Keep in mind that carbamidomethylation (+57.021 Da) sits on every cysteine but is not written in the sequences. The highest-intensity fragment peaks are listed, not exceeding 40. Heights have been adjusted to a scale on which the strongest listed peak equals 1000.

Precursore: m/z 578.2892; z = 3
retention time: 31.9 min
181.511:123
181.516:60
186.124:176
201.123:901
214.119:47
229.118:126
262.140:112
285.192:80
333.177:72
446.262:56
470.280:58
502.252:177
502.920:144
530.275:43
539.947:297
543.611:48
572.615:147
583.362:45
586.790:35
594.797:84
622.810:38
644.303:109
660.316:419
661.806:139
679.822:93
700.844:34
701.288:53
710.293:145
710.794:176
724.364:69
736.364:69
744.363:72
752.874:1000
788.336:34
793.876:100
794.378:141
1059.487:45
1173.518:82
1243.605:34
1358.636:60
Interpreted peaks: y2 (262.140); y3 (333.177); y4 (446.262); y9²⁺ (530.275); y10²⁺ (594.797); y11²⁺ (660.316); y12²⁺ (724.364); y13²⁺ (752.874); y13³⁺ (502.252); y14³⁺ (539.947); b2 (229.118); b11²⁺ (644.303); b12²⁺ (700.844); b13²⁺ (736.364); b14²⁺ (793.876); y13-NH3²⁺ (744.363); a2 (201.123); p-NH3³⁺ (572.615); int. GK (186.124); b14²⁺+i (794.378)
First choice: DIGKMEAERQELADK
Probability correct: 99%
Molecular formula: C71H121N21O27S; Monoisotopic mass: 1731.8461 Da; Precursor error: -0.2 ppm; Matched intensity: 73%

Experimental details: The sample was taken from Chlamydomonas reinhardtii. The sample: strain: CC-4422 (dhc1b-3, mt+); genotype: dhc1b-3 temperature-sensitive dynein-2 heavy chain mutant; material: cilia; treatment: 34 °C for 10 hours, in situ DSSO cross-linking; medium: Tris-acetate-phosphate (TAP); extract: DSSO cross-linked peptides, size exclusion chromatography fraction; fraction: SEC B12. Protease: trypsin. Which instrument? Orbitrap Eclipse.